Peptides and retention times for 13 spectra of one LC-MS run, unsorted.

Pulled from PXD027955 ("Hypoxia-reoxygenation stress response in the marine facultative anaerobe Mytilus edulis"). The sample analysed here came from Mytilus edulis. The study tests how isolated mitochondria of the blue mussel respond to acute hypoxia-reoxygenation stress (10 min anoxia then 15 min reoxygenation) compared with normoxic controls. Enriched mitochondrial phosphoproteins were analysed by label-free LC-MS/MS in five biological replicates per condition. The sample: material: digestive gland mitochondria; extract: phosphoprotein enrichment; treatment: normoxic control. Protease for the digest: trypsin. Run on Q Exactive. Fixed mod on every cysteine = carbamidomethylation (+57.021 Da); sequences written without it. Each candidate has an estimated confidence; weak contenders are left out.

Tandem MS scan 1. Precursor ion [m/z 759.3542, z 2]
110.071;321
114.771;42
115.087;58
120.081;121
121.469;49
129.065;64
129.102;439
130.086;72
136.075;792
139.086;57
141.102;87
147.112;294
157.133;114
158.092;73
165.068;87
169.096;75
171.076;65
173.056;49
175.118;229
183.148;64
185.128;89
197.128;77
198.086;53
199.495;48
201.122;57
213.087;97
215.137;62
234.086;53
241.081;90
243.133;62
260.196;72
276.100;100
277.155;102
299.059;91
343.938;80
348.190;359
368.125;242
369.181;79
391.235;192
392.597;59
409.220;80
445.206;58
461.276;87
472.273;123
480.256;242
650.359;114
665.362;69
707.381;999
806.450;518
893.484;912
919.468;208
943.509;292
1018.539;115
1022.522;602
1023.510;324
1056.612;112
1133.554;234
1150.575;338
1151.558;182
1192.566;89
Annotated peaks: 175.118: y1 | 409.220: y3 | 480.256: y4 | 650.359: y6 | 707.381: y7 | 806.450: y8 | 893.484: y9 | 1022.522: y10 | 1150.575: y11 | 368.125: b3 | 158.092: y1-NH3 | 1133.554: y11-NH3 | 157.133: internal-IA-CO | 185.128: internal-IA | 276.100: internal-M(+15.99)Q | 120.081: F immonium | 136.075: Y immonium
Possible identities: {"YGM(+15.99)QESVGGIASFR": "99%"}
RT: 72.8 min

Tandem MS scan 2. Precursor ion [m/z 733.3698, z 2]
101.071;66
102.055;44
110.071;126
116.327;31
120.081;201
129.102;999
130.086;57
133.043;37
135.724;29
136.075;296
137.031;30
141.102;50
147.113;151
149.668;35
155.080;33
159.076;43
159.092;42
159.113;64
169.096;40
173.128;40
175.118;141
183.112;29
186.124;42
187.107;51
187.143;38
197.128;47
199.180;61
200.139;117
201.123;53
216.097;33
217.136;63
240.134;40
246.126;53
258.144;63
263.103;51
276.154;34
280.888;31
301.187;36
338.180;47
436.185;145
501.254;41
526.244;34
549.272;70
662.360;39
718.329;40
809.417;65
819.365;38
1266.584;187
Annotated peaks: 147.113: y1 | 276.154: y2 | 436.185: y3 | 549.272: y4 | 662.360: y5 | 809.417: y6 | 1266.584: y11 | 200.139: b2 | 129.102: y1-H2O | 130.086: y1-NH3 | 258.144: y2-H2O | 183.112: b2-NH3 | 240.134: b3-NH3 | 102.055: E immonium | 120.081: F immonium | 133.043: C(cam) immonium
Possible identities: {"AKGGDEVFLLCEK": "99%"}
RT: 71.5 min

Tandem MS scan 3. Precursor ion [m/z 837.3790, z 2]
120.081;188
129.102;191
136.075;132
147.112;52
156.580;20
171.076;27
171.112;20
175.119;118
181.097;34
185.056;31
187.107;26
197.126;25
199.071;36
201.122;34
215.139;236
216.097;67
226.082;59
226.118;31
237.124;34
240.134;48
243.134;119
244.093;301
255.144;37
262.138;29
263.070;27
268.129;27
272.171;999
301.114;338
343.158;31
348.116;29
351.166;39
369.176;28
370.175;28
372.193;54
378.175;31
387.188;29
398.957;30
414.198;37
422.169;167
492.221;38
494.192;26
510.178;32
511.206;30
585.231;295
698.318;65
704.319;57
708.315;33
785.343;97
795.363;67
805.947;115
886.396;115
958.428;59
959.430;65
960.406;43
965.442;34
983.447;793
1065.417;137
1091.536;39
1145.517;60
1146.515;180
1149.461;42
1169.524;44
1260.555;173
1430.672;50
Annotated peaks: 147.112: y1 | 262.138: y2 | 422.169: y3 | 585.231: y4 | 698.318: y5 | 785.343: y6 | 886.396: y7 | 983.447: y8 | 492.221: y8²⁺ | 1146.515: y9 | 1260.555: y10 | 1430.672: y12 | 244.093: b2 | 301.114: b3 | 414.198: b4 | 129.102: y1-H2O | 965.442: y8-H2O | 226.082: b2-H2O | 511.206: b5-NH3 | 958.428: b9-H2O | 216.097: a2 | 171.112: internal-GL | 201.122: internal-SI | 136.075: Y immonium | 959.430: b9-H2O iso1
Possible identities: {"NEGLNYPTSIYCDK": "99%"}
RT: 80.5 min

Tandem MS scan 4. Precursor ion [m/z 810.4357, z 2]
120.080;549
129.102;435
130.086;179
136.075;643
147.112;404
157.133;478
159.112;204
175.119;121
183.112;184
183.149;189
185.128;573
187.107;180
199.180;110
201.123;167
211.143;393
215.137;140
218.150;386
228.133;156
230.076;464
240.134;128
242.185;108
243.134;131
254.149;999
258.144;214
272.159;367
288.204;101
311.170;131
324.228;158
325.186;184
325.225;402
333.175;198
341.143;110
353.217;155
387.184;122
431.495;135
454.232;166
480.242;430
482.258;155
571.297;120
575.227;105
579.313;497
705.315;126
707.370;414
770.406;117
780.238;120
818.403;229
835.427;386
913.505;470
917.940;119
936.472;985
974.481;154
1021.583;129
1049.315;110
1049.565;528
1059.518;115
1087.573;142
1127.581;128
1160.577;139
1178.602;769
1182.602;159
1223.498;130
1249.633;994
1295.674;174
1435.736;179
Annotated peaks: 147.112: y1 | 218.150: y2 | 333.175: y3 | 480.242: y4 | 579.313: y5 | 707.370: y6 | 835.427: y7 | 936.472: y8 | 1049.565: y9 | 1178.602: y10 | 1249.633: y11 | 1435.736: y13 | 185.128: b2 | 272.159: b3 | 571.297: b6 | 913.505: b9 | 129.102: y1-H2O | 130.086: y1-NH3 | 201.123: y2-NH3 | 818.403: y7-NH3 | 1160.577: y10-H2O | 254.149: b3-H2O | 353.217: b4-H2O | 157.133: a2 | 159.112: internal-SV-CO | 187.107: internal-SV | 215.137: internal-LT | 228.133: internal-QV | 240.134: internal-SVA-H2O | 243.134: internal-EL | 258.144: internal-SVA | 387.184: internal-SVAE | 120.080: F immonium
Possible identities: {"ALSVAELTQQVFDAK": "99%"}
RT: 126.9 min

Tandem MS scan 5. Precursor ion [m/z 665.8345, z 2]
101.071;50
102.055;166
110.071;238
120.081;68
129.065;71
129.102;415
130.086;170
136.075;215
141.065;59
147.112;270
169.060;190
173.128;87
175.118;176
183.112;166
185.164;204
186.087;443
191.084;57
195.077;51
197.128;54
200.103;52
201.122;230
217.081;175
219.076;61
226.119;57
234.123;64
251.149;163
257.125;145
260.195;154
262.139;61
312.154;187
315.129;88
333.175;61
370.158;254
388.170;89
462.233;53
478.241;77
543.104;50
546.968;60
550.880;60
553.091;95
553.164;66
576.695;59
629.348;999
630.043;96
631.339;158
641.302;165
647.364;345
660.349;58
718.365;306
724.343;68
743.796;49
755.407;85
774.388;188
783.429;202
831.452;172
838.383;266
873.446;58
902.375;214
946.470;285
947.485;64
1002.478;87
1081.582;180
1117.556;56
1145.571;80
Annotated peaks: 147.112: y1 | 262.139: y2 | 333.175: y3 | 631.339: y7 | 718.365: y8 | 831.452: y9 | 946.470: y10 | 1145.571: y12 | 186.087: b2 | 257.125: b3 | 129.102: y1-H2O | 130.086: y1-NH3 | 169.060: b2-NH3 | 315.129: internal-AQD | 101.071: Q immonium
Possible identities: {"GQAQDISGGALADK": "99%"}
RT: 49.7 min

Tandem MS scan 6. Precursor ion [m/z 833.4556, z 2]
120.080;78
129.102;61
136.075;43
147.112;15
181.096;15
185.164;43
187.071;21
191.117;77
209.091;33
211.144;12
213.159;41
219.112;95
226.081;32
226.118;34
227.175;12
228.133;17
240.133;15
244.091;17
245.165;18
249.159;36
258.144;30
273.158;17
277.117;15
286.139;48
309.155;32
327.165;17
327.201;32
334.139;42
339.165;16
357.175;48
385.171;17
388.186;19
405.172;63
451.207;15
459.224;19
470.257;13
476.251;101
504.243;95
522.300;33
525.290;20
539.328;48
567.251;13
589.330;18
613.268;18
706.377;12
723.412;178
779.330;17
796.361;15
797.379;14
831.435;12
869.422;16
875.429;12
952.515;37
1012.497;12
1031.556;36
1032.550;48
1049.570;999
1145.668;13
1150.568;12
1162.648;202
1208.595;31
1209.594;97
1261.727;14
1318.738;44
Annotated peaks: 539.328: y5 | 723.412: y7 | 952.515: y9 | 1049.570: y10 | 525.290: y10²⁺ | 1162.648: y11 | 1261.727: y12 | 1318.738: y13 | 219.112: b2 | 405.172: b4 | 504.243: b5 | 522.300: y5-NH3 | 1031.556: y10-H2O | 1032.550: y10-NH3 | 191.117: a2 | 476.251: a5 | 185.164: internal-VI-CO | 187.071: internal-EG | 211.144: internal-IP | 213.159: internal-VI | 226.118: internal-QP | 277.117: internal-FE | 286.139: internal-EGV | 309.155: internal-PTQ-H2O | 327.165: internal-PTQ | 334.139: internal-FEG | 339.165: internal-PSPG | 120.080: F immonium
Possible identities: {"AFEGVIPTQPSPGPIR": "99%"}
RT: 88.6 min

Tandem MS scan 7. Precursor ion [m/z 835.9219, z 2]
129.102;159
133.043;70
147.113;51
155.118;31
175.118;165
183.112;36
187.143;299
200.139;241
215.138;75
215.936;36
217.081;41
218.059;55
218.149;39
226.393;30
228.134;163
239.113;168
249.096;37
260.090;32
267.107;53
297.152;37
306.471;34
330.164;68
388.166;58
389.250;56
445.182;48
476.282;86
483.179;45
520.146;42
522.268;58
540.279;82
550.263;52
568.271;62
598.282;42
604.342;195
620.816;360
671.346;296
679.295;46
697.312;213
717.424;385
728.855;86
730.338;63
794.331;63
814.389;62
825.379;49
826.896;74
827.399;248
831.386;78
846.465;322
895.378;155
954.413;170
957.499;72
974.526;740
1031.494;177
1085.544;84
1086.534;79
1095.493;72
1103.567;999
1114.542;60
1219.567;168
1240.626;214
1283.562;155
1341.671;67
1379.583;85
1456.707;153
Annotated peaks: 175.118: y1 | 389.250: y3 | 476.282: y4 | 604.342: y5 | 717.424: y6 | 846.465: y7 | 974.526: y8 | 1103.567: y9 | 1240.626: y10 | 620.816: y10²⁺ | 1341.671: y11 | 671.346: y11²⁺ | 1456.707: y12 | 728.855: y12²⁺ | 215.138: b2 | 330.164: b3 | 568.271: b5 | 697.312: b6 | 825.379: b7 | 954.413: b8 | 598.282: b10²⁺ | 957.499: y8-NH3 | 1086.534: y9-NH3 | 550.263: b5-H2O | 187.143: a2 | 540.279: a5 | 827.399: prec-NH3²⁺ | 217.081: internal-DT | 239.113: internal-TH | 249.096: internal-HE-H2O | 267.107: internal-HE | 483.179: internal-DTHE
Possible identities: {"TIDTHEQEIQSLTR": "99%"}
RT: 65.6 min

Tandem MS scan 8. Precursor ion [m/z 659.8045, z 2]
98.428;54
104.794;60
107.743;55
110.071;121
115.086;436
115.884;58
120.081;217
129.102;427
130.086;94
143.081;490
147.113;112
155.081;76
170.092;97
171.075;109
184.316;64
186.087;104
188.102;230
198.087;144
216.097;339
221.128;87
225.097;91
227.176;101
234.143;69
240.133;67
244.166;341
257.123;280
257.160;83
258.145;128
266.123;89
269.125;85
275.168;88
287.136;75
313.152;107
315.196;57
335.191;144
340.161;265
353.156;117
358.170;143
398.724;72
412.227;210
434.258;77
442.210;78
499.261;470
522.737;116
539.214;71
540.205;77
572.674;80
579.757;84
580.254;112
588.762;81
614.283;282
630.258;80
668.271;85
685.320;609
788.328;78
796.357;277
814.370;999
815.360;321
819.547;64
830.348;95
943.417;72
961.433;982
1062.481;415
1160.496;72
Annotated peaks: 147.113: y1 | 275.168: y2 | 412.227: y3 | 499.261: y4 | 614.283: y5 | 685.320: y6 | 814.370: y7 | 961.433: y8 | 1062.481: y9 | 588.762: y10²⁺ | 143.081: b2 | 257.123: b3 | 358.170: b4 | 129.102: y1-H2O | 130.086: y1-NH3 | 257.160: y2-H2O | 258.145: y2-NH3 | 796.357: y7-H2O | 943.417: y8-H2O | 522.737: y9-H2O²⁺ | 579.757: y10-H2O²⁺ | 580.254: y10-NH3²⁺ | 340.161: b4-H2O | 115.086: a2 | 186.087: internal-AN | 188.102: internal-NT-CO | 198.087: internal-NT-H2O | 216.097: internal-NT | 225.097: internal-SH | 266.123: internal-HQ | 269.125: internal-ANT-H2O | 287.136: internal-ANT | 353.156: internal-SHQ | 110.071: H immonium | 120.081: F immonium
Possible identities: {"AANTFEADSHQK": "99%"}
RT: 17.5 min

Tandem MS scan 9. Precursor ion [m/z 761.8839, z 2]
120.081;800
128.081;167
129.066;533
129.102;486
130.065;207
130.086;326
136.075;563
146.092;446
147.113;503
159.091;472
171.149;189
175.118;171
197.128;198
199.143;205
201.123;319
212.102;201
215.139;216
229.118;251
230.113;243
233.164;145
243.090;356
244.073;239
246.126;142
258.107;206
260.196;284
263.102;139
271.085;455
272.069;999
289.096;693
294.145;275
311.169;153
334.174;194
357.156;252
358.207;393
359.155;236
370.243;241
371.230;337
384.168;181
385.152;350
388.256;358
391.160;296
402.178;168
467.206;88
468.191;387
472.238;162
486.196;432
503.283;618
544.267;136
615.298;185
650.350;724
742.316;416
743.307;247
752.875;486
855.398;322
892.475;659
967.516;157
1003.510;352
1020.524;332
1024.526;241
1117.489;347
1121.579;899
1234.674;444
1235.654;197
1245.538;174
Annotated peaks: 147.113: y1 | 260.196: y2 | 388.256: y3 | 503.283: y4 | 650.350: y5 | 892.475: y7 | 1020.524: y8 | 1121.579: y9 | 1234.674: y10 | 289.096: b2 | 402.178: b3 | 129.102: y1-H2O | 130.086: y1-NH3 | 370.243: y3-H2O | 371.230: y3-NH3 | 1003.510: y8-NH3 | 271.085: b2-H2O | 272.069: b2-NH3 | 384.168: b3-H2O | 385.152: b3-NH3 | 486.196: b4-NH3 | 742.316: b6-H2O | 743.307: b6-NH3 | 855.398: b7-H2O | 1117.489: b9-H2O | 752.875: prec-H2O²⁺ | 197.128: internal-LT-H2O | 212.102: internal-TQ-H2O | 215.139: internal-LT | 230.113: internal-TQ | 258.107: internal-QE | 263.102: internal-FD | 359.155: internal-TQE | 391.160: internal-FDQ | 472.238: internal-LTQE | 120.081: F immonium
Possible identities: {"QCLTQELFDQLK": "99%"}
RT: 113.9 min

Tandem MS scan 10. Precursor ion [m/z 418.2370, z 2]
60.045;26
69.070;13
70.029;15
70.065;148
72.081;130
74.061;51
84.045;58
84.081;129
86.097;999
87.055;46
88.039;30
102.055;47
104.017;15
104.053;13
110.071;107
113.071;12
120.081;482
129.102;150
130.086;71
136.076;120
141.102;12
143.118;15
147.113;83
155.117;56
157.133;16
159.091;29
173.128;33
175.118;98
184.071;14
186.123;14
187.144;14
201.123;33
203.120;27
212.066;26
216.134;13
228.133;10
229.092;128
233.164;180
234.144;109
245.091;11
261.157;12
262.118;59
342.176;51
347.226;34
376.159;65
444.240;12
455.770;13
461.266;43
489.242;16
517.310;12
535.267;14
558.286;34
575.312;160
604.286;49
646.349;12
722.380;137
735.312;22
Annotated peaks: 147.113: y1 | 234.144: y2 | 347.226: y3 | 461.266: y4 | 575.312: y5 | 722.380: y6 | 261.157: b2 | 489.242: b4 | 129.102: y1-H2O | 130.086: y1-NH3 | 216.134: y2-H2O | 444.240: y4-NH3 | 558.286: y5-NH3 | 233.164: a2 | 173.128: internal-IS-CO | 201.123: internal-IS | 228.133: internal-NI | 229.092: internal-NN | 262.118: internal-FN | 342.176: internal-NNI | 376.159: internal-FNN | 60.045: S immonium | 84.081: K-NH3 immonium | 86.097: L/I immonium | 87.055: N immonium | 120.081: F immonium
Possible identities: {"LFNNISK": "95%", "FLNNLSK": "5%"}
RT: 43.0 min

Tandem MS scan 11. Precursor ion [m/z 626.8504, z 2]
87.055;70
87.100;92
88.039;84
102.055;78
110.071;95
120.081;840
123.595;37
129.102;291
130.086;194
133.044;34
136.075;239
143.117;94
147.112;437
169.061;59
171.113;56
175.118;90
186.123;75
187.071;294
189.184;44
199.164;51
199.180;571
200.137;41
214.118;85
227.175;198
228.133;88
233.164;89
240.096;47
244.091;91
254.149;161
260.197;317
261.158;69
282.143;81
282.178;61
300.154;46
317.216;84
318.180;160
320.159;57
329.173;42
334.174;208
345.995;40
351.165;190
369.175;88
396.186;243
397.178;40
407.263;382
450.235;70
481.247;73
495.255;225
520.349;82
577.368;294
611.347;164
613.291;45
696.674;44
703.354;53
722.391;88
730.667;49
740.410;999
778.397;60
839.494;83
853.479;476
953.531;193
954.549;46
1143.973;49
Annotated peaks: 147.112: y1 | 260.197: y2 | 407.263: y3 | 520.349: y4 | 577.368: y5 | 839.494: y7 | 953.531: y8 | 187.071: b2 | 300.154: b3 | 129.102: y1-H2O | 130.086: y1-NH3 | 169.061: b2-H2O | 282.143: b3-H2O | 396.186: b4-H2O | 397.178: b4-NH3 | 495.255: b5-H2O | 102.055: a1 | 143.117: internal-GL-CO | 171.113: internal-GL | 186.123: internal-NV-CO | 200.137: internal-LN-CO | 214.118: internal-NV | 228.133: internal-LN | 233.164: internal-IF-CO | 261.158: internal-IF | 318.180: internal-GIF | 320.159: internal-VYG | 334.174: internal-YGI | 87.055: N immonium | 120.081: F immonium | 136.075: Y immonium
Possible identities: {"EGLNVYGIFLK": "99%"}
RT: 122.0 min

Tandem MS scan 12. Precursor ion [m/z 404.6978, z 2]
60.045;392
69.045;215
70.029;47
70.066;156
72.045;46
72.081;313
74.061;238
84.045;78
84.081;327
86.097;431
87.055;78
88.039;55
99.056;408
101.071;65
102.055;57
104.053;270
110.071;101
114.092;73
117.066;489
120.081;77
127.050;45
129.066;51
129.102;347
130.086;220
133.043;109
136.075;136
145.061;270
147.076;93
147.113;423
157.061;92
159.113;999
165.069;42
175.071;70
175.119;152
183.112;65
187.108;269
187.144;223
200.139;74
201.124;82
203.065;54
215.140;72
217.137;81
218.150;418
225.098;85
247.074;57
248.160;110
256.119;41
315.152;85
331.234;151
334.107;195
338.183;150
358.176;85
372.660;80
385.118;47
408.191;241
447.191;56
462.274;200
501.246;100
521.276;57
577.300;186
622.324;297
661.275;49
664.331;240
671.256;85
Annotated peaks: 147.113: y1 | 218.150: y2 | 331.234: y3 | 462.274: y4 | 577.300: y5 | 664.331: y6 | 145.061: b2 | 129.102: y1-H2O | 130.086: y1-NH3 | 200.139: y2-H2O | 201.124: y2-NH3 | 127.050: b2-H2O | 117.066: a2 | 334.107: internal-SDM | 447.191: internal-SDMI | 60.045: S immonium | 84.081: K-NH3 immonium | 86.097: L/I immonium | 88.039: D immonium | 104.053: M immonium
Possible identities: {"GSSDMIAK": "99%"}
RT: 20.3 min

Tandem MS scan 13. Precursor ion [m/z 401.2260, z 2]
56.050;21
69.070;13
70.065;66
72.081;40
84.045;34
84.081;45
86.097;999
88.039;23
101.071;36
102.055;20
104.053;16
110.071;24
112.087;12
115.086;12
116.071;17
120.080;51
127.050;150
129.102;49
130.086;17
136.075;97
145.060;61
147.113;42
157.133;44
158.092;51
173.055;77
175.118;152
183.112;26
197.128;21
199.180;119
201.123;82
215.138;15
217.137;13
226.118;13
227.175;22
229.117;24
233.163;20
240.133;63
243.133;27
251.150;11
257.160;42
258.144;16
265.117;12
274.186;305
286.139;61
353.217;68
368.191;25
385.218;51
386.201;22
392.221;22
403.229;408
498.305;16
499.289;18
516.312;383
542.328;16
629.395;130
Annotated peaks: 175.118: y1 | 274.186: y2 | 403.229: y3 | 516.312: y4 | 629.395: y5 | 173.055: b2 | 286.139: b3 | 158.092: y1-NH3 | 257.160: y2-NH3 | 385.218: y3-H2O | 386.201: y3-NH3 | 498.305: y4-H2O | 499.289: y4-NH3 | 145.060: a2 | 258.144: a3 | 392.221: prec-H2O²⁺ | 199.180: internal-LI-CO | 201.123: internal-DL-CO | 215.138: internal-IE-CO | 227.175: internal-LI | 229.117: internal-DL | 243.133: internal-IE | 72.081: V immonium | 84.045: E-H2O immonium | 86.097: L/I immonium | 88.039: D immonium | 102.055: E immonium | 112.087: R-NH3 immonium
Possible identities: {"GDLIEVR": "99%"}
RT: 57.3 min